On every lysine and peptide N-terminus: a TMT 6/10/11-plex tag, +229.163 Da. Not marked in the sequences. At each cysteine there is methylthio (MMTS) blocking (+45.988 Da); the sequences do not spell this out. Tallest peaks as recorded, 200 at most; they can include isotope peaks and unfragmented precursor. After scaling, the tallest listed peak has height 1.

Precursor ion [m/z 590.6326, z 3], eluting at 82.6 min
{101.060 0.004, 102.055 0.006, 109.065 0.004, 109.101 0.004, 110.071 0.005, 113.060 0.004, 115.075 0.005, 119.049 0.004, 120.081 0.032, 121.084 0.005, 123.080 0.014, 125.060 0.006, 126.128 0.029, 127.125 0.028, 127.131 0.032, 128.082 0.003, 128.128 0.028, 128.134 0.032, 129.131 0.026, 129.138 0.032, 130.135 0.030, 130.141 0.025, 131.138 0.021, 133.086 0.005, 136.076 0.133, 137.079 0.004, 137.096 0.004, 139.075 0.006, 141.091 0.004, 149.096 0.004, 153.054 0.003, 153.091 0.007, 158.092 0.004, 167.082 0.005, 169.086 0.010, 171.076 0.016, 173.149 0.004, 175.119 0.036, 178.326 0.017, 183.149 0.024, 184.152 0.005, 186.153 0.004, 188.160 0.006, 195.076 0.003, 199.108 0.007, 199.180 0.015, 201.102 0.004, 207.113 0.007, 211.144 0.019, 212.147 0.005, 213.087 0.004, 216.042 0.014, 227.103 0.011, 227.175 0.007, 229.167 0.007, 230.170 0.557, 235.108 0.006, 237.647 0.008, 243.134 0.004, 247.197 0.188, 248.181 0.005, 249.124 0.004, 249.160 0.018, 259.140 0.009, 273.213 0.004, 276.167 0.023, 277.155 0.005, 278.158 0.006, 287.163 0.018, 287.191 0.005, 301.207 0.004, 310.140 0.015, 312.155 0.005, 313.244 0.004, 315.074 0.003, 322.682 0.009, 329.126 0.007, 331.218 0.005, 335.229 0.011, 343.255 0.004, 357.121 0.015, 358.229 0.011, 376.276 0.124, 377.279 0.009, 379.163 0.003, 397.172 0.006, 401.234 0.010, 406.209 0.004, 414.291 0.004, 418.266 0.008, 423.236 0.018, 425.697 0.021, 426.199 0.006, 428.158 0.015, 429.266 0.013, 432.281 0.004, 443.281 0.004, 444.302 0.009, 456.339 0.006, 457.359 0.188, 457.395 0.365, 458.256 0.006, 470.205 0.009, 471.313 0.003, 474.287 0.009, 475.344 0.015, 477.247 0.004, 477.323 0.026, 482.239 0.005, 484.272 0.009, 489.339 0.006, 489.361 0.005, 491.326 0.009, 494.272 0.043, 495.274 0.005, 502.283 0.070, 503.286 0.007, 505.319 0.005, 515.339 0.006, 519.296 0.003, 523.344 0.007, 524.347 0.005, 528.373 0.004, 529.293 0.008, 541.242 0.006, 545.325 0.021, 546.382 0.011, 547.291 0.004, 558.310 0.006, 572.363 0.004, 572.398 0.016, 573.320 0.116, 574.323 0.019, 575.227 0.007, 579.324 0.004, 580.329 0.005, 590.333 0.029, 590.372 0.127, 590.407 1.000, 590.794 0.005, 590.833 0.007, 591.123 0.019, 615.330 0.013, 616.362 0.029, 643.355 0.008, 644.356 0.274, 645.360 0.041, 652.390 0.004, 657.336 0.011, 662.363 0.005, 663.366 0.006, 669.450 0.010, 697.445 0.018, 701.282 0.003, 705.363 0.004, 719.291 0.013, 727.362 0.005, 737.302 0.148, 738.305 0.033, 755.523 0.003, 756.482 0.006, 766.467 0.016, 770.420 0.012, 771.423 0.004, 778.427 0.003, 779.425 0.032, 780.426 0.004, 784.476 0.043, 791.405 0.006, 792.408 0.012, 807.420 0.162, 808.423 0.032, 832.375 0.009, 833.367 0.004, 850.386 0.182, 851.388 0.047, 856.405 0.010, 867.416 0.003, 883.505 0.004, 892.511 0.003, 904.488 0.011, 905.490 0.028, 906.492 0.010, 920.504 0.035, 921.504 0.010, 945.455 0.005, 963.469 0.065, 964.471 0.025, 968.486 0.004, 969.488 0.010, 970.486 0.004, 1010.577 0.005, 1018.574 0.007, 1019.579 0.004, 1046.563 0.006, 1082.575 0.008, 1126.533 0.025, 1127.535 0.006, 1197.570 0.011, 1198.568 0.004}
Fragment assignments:
120.081 imm. F
121.084 imm. F 13C
126.128 reporter
127.125 reporter
127.131 reporter
128.128 reporter
128.134 reporter
129.131 reporter
129.138 reporter
130.135 reporter
130.141 reporter
131.138 reporter
136.076 imm. Y
137.079 imm. Y 13C
158.092 y1-NH3
175.119 y1
216.042 imm. Y(ph)
230.170 tag ion
259.140 y2-NH3
276.167 y2
287.191 b1
401.234 b2
406.209 y3-NH3
423.236 y3
425.697 y6++
426.199 y6++ 13C
428.158 int LY(ph)A
470.205 int LLY(ph)
474.287 a3
477.247 y4-NH3
482.239 y7++
484.272 b3-H2O
494.272 y4
495.274 y4 13C
502.283 b3
503.286 b3 13C
541.242 int LLY(ph)A
545.325 a4
573.320 b4
574.323 b4 13C
575.227 int LY(ph)AF
616.362 a5
644.356 b5
645.360 b5 13C
719.291 y5-H2O
737.302 y5
738.305 y5 13C
779.425 a6
780.426 a6 13C
807.420 b6
808.423 b6 13C
832.375 y6-H2O
850.386 y6
851.388 y6 13C
892.511 a7
920.504 b7
921.504 b7 13C
945.455 y7-H2O
963.469 y7
964.471 y7 13C
1126.533 y8
1127.535 y8 13C
1197.570 y9
1198.568 y9 13C
Match: GNTAAYLLY(ph)AFTR
Confidence: 99%
Mods: phosphorylation on Y9 | Matched intensity: 47% | Cleavages seen: 12 of 12 | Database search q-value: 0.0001 | Organism: Mus musculus

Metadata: The origin of the sample is Mus musculus. Sample details: strain: C57BL/6J; material: quadriceps muscle; extract: TiO2 phosphopeptide enrichment (acetyl-lysine flow-through); sex: male; mixed groups: young, aged, aged + Corylin, pooled reference. The proteins were cleaved with trypsin. Mass spectrometer used: Orbitrap Fusion Lumos.